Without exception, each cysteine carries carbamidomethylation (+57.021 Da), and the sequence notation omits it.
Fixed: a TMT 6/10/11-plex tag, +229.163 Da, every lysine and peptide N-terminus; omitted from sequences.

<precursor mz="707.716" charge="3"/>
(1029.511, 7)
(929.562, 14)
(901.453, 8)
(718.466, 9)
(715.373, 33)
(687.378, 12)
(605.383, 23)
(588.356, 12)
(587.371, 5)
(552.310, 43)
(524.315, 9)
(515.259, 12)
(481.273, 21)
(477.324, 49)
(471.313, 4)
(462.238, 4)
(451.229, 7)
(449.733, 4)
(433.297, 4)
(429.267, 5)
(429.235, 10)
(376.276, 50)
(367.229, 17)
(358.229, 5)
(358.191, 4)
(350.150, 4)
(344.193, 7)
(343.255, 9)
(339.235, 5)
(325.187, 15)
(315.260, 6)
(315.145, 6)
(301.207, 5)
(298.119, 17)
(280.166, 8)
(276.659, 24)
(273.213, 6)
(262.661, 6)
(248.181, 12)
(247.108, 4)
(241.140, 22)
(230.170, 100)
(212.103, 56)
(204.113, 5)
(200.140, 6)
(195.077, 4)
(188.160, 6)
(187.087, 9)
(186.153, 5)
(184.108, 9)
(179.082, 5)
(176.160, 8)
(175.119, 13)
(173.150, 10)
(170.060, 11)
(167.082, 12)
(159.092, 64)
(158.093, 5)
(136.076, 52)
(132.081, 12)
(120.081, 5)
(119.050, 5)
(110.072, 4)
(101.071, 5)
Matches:
* HNAYWQYPNLQTK (confidence 0.99)
Modifications: only the fixed ones
Calculated mass: 2120.1209 Da
Intensity explained: 75%
Bonds covered: 11 of 12
Observed mass: 2120.126 Da
Order not fixed by the main ion series: P8-N9
Ions assigned: 376.276 is y1, 477.324 is y2, 605.383 is y3, 718.466 is y4, 929.562 is y6, 367.229 is b1, 481.273 is b2, 241.140 is b2^2, 552.310 is b3, 276.659 is b3^2, 715.373 is b4, 358.191 is b4^2, 901.453 is b5, 451.229 is b5^2, 1029.511 is b6, 515.259 is b6^2, 587.371 is y3-H2O, 588.356 is y3-NH3, 339.235 is a1, 524.315 is a3, 687.378 is a4, 184.108 is internal-PN-CO, 212.103 is internal-PN, 315.145 is internal-WQ, 325.187 is internal-PNL, 350.150 is internal-YW, 101.071 is Q immonium, 110.072 is H immonium, 136.076 is Y immonium, 159.092 is W immonium, 230.170 is tag ion

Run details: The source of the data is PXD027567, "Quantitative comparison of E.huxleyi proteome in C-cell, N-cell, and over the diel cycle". The sample analysed here came from Emiliania huxleyi. The digesting enzyme was trypsin. Fragment spectra were generated by HCD and measured on Q Exactive HF.